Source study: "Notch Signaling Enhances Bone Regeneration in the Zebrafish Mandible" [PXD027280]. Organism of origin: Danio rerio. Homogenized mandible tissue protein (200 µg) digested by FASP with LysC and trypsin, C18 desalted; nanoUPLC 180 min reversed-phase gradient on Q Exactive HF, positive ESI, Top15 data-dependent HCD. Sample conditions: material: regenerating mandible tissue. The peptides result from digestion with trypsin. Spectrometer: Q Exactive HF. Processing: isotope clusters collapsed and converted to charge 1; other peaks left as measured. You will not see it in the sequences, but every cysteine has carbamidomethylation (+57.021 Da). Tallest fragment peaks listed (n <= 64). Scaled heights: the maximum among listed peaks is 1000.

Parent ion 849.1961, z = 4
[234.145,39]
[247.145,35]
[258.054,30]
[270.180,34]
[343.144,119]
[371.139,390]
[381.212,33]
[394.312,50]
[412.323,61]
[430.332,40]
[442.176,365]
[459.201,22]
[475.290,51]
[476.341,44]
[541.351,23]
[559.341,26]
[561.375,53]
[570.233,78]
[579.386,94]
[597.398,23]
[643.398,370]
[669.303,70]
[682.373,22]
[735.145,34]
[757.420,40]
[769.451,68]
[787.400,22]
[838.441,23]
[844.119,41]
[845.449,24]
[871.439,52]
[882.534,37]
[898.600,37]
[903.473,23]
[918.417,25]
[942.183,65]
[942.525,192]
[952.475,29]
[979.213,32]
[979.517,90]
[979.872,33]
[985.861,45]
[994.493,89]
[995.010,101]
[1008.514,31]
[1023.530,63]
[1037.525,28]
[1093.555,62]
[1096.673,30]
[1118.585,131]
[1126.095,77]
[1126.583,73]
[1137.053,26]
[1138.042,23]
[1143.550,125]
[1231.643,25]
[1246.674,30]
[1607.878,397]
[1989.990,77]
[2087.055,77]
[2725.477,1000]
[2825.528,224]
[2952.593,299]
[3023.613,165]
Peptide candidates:
  CN(-nh3)LAQVPVHAVITREDARSAVVSFLSDIQSK | toss-up
Observed mass: 3392.755 Da
Peak labels: y25 (2725.477), y15 (1607.878), b3 (371.139), b4 (442.176), y27 (2952.593), y26+++ iso1 (942.525), y28 (3023.613), a3 (343.144), b5 (570.233), b6 (669.303), y26+++ (942.183), y4 (475.290), y2 (234.145), int AVV (270.180), b2 (258.054)